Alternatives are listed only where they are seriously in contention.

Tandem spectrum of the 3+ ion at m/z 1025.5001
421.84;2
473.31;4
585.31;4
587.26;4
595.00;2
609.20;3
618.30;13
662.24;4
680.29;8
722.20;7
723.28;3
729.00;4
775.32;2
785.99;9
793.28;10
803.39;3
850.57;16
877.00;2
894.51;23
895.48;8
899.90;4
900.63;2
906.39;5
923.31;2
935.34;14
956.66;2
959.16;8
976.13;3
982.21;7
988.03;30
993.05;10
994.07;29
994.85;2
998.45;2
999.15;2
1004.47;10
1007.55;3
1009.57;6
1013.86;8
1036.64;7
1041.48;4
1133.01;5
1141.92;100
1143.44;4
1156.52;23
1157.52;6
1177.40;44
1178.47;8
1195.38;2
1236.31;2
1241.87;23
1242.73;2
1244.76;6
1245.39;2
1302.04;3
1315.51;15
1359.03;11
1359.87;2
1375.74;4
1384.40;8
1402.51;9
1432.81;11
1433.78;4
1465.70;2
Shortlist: {"[+42.0106]-ASASSM[+15.9949]EAPIC[+57.0215]LVENENEELRVNPK[+229.1629]": 0.99}
Mods: acetylation on the N-terminus, oxidation on M6, carbamidomethylation on C11 and a TMT 6/10/11-plex tag on K25
Calculated mass: 3073.4899 Da
Error: -3.7 ppm
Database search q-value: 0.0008
Protein: RCG28487 (Gbp7, A6HW64)
Marked peaks: y2 = 473.31; y3 = 587.26; y5²⁺ = 421.84; y11²⁺ = 785.99; y12²⁺ = 850.57; y13²⁺ = 899.90; y14²⁺ = 956.66; y15²⁺ = 1036.64; y17²⁺ = 1141.92; y18²⁺ = 1177.40; y19²⁺ = 1241.87; y20²⁺ = 1315.51; y21²⁺ = 1359.03; y22²⁺ = 1402.51; y22³⁺ = 935.34; y24³⁺ = 988.03; b7 = 722.20; b8 = 793.28; b13 = 1375.74; b22²⁺ = 1244.76; b8-H2O = 775.32; b7 isotope = 723.28

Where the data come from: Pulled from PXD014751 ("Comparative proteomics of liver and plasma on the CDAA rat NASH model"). Species: Rattus norvegicus. Protease used: trypsin. The spectra come from Orbitrap Fusion Lumos, and fragmentation was by CID. Fragment masses are of low resolution, good to about 0.5 m/z.